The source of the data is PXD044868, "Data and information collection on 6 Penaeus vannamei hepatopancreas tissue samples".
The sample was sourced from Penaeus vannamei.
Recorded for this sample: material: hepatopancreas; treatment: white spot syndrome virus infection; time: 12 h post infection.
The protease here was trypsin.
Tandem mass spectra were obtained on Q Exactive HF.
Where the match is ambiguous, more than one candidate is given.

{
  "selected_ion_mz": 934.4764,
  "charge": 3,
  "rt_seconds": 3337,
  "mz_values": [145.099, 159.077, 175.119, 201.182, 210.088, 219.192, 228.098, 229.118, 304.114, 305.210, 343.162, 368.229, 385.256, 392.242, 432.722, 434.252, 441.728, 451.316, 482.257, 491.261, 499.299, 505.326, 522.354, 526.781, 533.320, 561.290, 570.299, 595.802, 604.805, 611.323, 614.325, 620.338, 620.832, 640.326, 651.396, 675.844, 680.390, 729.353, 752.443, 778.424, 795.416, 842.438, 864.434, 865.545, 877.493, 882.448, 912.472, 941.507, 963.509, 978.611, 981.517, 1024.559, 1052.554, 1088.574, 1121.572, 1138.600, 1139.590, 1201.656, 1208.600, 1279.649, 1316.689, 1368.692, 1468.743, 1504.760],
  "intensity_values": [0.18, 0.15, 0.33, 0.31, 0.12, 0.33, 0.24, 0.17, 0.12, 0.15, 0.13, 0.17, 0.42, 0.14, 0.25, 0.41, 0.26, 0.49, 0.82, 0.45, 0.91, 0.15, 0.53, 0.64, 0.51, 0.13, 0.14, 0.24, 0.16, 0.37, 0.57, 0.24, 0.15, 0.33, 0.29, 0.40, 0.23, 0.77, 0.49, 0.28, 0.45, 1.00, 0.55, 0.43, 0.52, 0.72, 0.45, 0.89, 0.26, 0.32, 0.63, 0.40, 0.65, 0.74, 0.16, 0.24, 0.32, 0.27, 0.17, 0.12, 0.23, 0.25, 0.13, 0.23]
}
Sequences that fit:
  (itraq8)-EVFDSVASSASTDLFVLDDNPIR (prob. 99%)
Modifications: an iTRAQ 8-plex tag on the N-terminus | Chemical formula: C116[13C]7H193N30[15N]O43 | Matched intensity: 53% | Bond coverage: 19 of 22 | Observed mass: 2800.407 Da
Peak labels:
ion	m/z
internal AS	159.077
y1	175.119
internal DL	229.118
internal STD	304.114
cleaved tag	305.210
y3-NH3	368.229
y3	385.256
b1	434.252
y4	499.299
a2	505.326
b2	533.320
y5	614.325
b3	680.390
y6	729.353
b4	795.416
y7	842.438
b5-H2O	864.434
b5	882.448
y8	941.507
b6-H2O	963.509
b6	981.517
b7	1052.554
y9	1088.574
b8-H2O	1121.572
b8	1139.590
y10	1201.656
b9-H2O	1208.600
b10-H2O	1279.649
y11	1316.689
y13	1504.760
Probably co-isolated: (itraq8)-SLGSEVFNTEVENLILTEAK(itraq8) [z=3] - y1 451.316, y2 522.354, y3 651.396, y4 752.443, b5 778.424, b6 877.493, y6 978.611, b7 1024.559, b8 1138.600, b10 1368.692